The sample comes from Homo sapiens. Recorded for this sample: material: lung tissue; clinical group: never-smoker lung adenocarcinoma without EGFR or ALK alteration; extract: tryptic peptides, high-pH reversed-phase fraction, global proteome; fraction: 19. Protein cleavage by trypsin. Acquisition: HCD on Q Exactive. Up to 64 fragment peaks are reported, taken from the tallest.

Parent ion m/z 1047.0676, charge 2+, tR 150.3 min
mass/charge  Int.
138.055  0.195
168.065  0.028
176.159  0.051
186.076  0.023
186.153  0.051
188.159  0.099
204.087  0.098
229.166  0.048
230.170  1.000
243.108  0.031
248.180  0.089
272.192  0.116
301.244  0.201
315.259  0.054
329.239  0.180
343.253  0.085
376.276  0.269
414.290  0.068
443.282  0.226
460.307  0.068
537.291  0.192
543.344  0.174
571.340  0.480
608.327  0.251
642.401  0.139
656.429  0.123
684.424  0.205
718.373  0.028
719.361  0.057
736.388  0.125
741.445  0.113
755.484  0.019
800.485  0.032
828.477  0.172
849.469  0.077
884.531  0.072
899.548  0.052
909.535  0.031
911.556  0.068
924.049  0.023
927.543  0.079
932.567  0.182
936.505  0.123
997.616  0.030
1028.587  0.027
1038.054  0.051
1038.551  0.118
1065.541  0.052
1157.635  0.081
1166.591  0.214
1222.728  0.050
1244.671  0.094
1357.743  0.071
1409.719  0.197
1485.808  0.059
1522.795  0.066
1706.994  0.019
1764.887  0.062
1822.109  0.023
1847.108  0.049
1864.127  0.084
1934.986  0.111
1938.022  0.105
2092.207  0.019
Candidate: unassigned
Precursor neutral mass: 2092.121 Da